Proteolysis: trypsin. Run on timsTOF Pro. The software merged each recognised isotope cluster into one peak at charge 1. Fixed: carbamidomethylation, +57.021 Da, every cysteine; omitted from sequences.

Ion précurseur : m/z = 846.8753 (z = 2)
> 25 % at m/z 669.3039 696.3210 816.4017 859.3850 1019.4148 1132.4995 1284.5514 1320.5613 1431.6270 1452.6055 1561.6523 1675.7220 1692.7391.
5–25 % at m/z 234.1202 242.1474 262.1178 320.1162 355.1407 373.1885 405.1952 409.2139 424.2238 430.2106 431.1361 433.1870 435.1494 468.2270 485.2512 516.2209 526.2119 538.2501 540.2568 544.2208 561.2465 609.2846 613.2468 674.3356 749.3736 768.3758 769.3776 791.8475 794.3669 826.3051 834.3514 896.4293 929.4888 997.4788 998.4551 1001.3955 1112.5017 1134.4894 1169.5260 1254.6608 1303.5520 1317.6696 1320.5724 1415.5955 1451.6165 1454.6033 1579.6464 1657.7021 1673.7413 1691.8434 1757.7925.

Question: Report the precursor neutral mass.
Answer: Multiplying (m/z − 1.00728) by 2 gives a neutral mass of 1691.736 Da.

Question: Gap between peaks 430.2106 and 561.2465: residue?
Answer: That is a gap of 131.0359, so it matches methionine (M) (residue mass 131.0405).

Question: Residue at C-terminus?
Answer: Lysine, written K.

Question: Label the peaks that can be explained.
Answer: 538.2501 y4 | 609.2846 y5 +A | 696.3210 y6 +S | 859.3850 y7 +Y | 1019.4148 y8 +C | 1132.4995 y9 +L | 1320.5613 y11 +GM | 1451.6165 y12 +M | 1579.6464 y13 +Q | 242.1474 b2 +IQ | 373.1885 b3 +M | 430.2106 b4 +G | 561.2465 b5 +M | 674.3356 b6 +L | 834.3514 b7 +C | 1001.3955 y8-H2O | 1303.5520 y11-NH3 | 1561.6523 y13-H2O | 544.2208 b5-NH3 | 1692.7391 prec

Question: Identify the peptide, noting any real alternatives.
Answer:
1) IQMGMLCYSADFEK	very high, 99%

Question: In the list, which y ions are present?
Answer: y4, y5, y6, y7, y8, y9, y11, y12 and y13.

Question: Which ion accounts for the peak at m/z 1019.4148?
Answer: For m/z 1019.4148, the assignment is y8: the last 8 residues (CYSADFEK), charge 1+.

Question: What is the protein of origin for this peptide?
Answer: Glutathione S-transferase Mu 6 (Gstm6, O35660), residues 109 to 122.